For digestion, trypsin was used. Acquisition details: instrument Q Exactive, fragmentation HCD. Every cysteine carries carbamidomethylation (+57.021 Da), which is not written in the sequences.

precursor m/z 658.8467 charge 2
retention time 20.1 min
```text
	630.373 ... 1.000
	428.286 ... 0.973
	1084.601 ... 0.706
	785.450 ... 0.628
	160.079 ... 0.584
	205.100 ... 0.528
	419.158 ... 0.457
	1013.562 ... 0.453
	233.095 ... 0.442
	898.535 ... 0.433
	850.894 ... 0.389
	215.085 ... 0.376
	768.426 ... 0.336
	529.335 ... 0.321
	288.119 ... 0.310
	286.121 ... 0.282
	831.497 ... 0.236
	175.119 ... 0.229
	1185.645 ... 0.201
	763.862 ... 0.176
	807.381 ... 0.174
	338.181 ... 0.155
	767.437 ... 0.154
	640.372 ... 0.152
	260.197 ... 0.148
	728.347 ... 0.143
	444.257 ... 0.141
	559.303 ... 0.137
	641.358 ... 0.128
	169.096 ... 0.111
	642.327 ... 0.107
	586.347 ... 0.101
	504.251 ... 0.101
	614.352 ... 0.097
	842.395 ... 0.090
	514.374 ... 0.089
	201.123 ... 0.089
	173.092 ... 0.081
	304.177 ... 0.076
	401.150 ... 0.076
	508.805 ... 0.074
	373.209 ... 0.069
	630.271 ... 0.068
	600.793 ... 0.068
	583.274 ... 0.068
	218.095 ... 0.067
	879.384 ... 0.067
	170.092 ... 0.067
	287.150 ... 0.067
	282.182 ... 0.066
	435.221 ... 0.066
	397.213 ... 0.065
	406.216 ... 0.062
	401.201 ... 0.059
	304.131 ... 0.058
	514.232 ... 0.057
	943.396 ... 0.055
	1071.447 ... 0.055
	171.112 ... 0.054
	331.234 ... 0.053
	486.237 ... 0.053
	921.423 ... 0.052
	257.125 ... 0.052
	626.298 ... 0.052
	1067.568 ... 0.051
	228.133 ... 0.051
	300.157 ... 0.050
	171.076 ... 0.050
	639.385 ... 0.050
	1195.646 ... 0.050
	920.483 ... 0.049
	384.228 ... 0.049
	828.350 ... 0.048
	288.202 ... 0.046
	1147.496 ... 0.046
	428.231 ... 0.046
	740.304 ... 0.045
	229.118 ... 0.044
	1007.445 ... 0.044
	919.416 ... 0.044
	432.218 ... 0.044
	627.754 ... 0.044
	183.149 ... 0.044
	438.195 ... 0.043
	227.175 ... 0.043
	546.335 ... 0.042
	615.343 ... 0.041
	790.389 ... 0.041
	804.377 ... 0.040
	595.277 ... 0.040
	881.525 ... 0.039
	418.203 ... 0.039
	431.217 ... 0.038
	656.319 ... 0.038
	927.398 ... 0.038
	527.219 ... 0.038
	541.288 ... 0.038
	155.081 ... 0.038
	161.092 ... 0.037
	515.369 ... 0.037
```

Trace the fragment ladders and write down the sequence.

For precursor m/z 658.8467 and charge 2+: neutral mass 1315.679 Da.

y series, read from the C-terminus, starting from water plus a proton (19.018):
y2 260.197: +241.179 = possibly K + L/I (order not shown)
y3 331.234: +71.037 = A
y4 428.286: +97.052 = P
y5 529.335: +101.049 = T
y7 785.450: +256.115 = a gap consistent with Q + Q
y8 898.535: +113.085 = L/I
y9 1013.562: +115.027 = D
y10 1084.601: +71.039 = A
y11 1185.645: +101.044 = T
The last y ion falls 131.04 short of MH+, which corresponds to M

b-ion ladder, read starting at the N-terminus, from a single proton (1.007):
b2 233.095: +232.088 = possibly M + T (order not shown)
b3 304.131: +71.036 = A
b4 419.158: +115.027 = D

Sequence with mass gaps: MTADL[gap 256.115]TPA[gap 241.179]. Leu and Ile weigh the same, so both are written L.

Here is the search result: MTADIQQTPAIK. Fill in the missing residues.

256.115 Da is QQ, whose residues add up to 256.117.
241.179 Da is IK, whose residues add up to 241.179.
Calculated mass 1315.681 Da; observed 1315.679 Da.

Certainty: 99%
Assignments:
  428.286 y4
  1084.601 y10
  785.450 y7
  205.100 a2
  419.158 b4
  1013.562 y9
  233.095 b2
  898.535 y8
  215.085 b2-H2O
  768.426 y7-NH3
  529.335 y5
  288.119 int(TAD)
  286.121 b3-H2O
  1185.645 y11
  767.437 y7-H2O
  260.197 y2
  169.096 int(PA)
  201.123 int(DI-CO)
  173.092 int(TA)
  401.150 b4-H2O
  282.182 int(PAI)
  401.201 int(TADI)
  304.131 b3
  514.232 b5-H2O
  331.234 y3
  257.125 int(QQ)
  1067.568 y10-NH3
  300.157 int(ADI)
  639.385 y6-H2O
  384.228 y7-H2O(2+)
  229.118 int(DI)
  155.081 int(TA-H2O)